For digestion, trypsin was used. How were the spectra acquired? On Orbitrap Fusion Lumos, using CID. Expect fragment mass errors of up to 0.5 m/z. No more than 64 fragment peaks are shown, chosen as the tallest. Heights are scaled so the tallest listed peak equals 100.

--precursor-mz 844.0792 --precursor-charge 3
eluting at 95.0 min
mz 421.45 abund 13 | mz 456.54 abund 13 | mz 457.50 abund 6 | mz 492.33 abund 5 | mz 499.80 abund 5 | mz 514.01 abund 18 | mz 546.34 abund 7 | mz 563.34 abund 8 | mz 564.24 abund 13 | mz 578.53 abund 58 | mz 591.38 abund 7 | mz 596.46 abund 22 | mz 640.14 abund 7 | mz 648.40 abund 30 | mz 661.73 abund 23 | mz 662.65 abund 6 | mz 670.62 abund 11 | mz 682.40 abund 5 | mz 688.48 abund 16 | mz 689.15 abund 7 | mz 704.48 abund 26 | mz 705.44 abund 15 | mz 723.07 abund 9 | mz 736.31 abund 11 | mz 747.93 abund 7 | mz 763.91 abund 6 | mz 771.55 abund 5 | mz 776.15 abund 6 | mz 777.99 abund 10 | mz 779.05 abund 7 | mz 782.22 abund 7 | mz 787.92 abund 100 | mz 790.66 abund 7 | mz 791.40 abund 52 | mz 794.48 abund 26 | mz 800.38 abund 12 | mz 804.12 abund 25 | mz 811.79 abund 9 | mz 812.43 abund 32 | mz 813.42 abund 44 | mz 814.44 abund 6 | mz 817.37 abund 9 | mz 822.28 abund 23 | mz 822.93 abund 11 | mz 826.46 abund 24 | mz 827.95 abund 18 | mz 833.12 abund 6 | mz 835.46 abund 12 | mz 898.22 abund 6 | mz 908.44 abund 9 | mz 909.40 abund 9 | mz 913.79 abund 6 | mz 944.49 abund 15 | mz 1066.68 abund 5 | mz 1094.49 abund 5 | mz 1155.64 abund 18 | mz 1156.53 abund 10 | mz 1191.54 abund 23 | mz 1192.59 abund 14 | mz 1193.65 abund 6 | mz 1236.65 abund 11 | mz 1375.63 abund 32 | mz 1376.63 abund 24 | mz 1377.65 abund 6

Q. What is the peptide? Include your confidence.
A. [TMT6plex]-VYVLHANEPSPGEGDSNC[Carbamidomethyl]VTR - 99%

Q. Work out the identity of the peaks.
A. 736.31: y6 | 908.44: y8 | 1094.49: y10 | 1191.54: y11 | 596.46: y11^2 | 640.14: y12^2 | 1375.63: y13 | 688.48: y13^2 | 913.79: y17^2 | 492.33: b2 | 591.38: b3 | 704.48: b4 | 421.45: b5^2 | 514.01: b7^2 | 1155.64: b8 | 578.53: b8^2 | 670.62: b10^2 | 811.79: b13^2 | 898.22: b15^2 | 563.34: a3 | 705.44: b4 13C | 1156.53: b8 13C | 1192.59: y11 13C | 1376.63: y13 13C

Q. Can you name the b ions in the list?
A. b2, b3, b4, b5, b7, b8, b10, b13 and b15.

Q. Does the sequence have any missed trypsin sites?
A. Zero missed sites.

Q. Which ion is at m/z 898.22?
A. m/z 898.22 is labelled b15^2, which refers to the first 15 residues (VYVLHANEPSPGEGD), charge 2+.

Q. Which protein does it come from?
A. Ceruloplasmin (Cp, Q61147), residues 156 to 176.